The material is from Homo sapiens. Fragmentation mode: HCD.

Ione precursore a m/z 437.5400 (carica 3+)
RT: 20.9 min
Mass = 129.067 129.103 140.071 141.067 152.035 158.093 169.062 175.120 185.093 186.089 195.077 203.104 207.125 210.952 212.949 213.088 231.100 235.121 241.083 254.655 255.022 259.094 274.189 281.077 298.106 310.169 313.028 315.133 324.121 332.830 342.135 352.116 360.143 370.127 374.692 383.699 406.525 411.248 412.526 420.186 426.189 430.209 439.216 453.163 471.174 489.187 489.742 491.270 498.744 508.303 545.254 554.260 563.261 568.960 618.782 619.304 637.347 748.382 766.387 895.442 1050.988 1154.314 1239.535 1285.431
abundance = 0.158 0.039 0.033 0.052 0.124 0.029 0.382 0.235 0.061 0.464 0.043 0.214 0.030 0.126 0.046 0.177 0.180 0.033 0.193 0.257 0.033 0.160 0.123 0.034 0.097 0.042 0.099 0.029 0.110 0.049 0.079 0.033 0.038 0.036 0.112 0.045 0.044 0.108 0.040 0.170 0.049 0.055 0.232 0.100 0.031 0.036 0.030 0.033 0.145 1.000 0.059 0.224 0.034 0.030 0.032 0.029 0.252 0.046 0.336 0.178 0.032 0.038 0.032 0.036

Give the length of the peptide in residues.
It has 11 residues.

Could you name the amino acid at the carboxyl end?
That is arginine (R).

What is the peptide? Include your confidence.
GQETEEEPHVR, probability 0.99

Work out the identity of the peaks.
158.093 (a2); 169.062 (b2-NH3); 175.120 (y1); 186.089 (b2); 203.104 (internal-ET-CO); 207.125 (internal-PH-CO); 213.088 (internal-ET-H2O); 231.100 (internal-ET); 235.121 (internal-PH); 241.083 (internal-EE-H2O); 254.655 (y4++); 259.094 (internal-EE); 274.189 (y2); 298.106 (b3-NH3); 310.169 (y5-H2O++); 315.133 (b3); 332.830 (y8+++); 342.135 (internal-ETE-H2O); 360.143 (internal-ETE); 374.692 (y6-H2O++); 383.699 (y6++); 411.248 (y3); 439.216 (y7-H2O++); 489.187 (internal-ETEE); 489.742 (y8-H2O++); 498.744 (y8++); 508.303 (y4); 554.260 (y9-H2O++); 563.261 (y9++); 618.782 (y10-NH3++); 637.347 (y5); 748.382 (y6-H2O); 766.387 (y6); 895.442 (y7)